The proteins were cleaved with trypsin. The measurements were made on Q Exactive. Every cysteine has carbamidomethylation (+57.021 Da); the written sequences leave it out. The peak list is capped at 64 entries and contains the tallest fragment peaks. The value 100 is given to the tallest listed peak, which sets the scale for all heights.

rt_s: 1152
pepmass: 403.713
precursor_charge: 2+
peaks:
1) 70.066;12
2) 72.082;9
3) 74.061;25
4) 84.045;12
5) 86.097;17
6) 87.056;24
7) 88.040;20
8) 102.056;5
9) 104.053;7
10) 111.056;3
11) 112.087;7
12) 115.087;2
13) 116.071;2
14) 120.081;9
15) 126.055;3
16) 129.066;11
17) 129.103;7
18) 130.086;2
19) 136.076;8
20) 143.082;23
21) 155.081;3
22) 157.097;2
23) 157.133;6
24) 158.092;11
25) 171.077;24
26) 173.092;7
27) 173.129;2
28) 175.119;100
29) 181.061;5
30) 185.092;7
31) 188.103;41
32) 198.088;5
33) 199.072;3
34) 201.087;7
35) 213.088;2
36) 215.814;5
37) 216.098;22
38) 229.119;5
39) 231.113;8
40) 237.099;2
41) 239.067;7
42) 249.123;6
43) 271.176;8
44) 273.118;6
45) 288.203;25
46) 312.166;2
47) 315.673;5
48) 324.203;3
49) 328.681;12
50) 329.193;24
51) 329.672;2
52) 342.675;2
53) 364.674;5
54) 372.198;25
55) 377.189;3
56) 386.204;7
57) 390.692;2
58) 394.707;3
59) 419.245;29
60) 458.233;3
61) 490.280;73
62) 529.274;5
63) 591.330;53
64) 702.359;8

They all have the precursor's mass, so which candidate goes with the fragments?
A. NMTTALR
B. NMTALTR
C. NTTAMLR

Option: C; peptide: NTTAMLR.

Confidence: 99%
Fragment annotation:
175.119  y1 +R
288.203  y2 +L
419.245  y3 +M
490.280  y4 +A
591.330  y5 +T
216.098  b2 +NT
158.092  y1-17
271.176  y2-17
198.088  b2-18
199.072  b2-17
87.056  a1
188.103  a2
394.707  prec-18^2
155.081  int. TA-18
173.092  int. TA
74.061  imm(T)
86.097  imm(L/I)
104.053  imm(M)
112.087  imm(R-17)